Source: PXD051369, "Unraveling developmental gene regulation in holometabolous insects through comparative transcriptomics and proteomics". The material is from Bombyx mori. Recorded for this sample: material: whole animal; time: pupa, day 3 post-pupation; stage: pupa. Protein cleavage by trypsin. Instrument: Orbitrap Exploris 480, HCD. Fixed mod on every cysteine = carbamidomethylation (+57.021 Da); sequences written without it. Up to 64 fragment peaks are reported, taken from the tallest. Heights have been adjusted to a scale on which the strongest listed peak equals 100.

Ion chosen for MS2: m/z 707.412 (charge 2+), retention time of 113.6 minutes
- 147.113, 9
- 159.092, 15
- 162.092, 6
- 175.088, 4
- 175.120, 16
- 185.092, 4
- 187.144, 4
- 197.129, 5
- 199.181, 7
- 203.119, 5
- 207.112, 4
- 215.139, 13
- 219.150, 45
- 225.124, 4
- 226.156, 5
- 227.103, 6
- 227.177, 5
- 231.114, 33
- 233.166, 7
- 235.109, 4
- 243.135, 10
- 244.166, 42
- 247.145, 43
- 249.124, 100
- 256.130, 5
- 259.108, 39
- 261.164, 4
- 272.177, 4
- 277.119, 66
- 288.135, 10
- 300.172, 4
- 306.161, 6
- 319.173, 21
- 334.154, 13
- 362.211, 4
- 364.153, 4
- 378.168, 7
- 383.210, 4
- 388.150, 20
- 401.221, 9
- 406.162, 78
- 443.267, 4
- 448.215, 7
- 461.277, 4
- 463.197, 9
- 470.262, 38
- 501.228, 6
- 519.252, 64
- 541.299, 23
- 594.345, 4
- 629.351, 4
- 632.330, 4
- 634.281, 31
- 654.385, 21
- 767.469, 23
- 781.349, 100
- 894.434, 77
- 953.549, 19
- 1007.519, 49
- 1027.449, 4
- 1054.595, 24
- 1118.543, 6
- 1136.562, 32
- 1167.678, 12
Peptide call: VFITWILAPEPK
Confidence: 99%
Modifications: none | Formula: C71H108N14O16 | Calculated monoisotopic mass: 1412.8068 Da | From protein: Short-chain dehydrogenase/reductase 3 (A0A8R2G730) | Protein positions: 31-42 | Organism: Bombyx mori | Precursor neutral mass: 1412.809 Da
Identified fragments:
| m/z | ion |
|---|---|
| 147.113 | y1 |
| 244.166 | y2 |
| 470.262 | y4 |
| 541.299 | y5 |
| 654.385 | y6 |
| 767.469 | y7 |
| 953.549 | y8 |
| 1054.595 | y9 |
| 1167.678 | y10 |
| 247.145 | b2 |
| 461.277 | b4 |
| 226.156 | y2-H2O |
| 443.267 | b4-H2O |
| 629.351 | b5-H2O |
| 219.150 | a2 |
| 362.211 | internal-FIT |
| 383.210 | internal-ITW-H2O |
| 401.221 | internal-ITW |
| 159.092 | immonium W |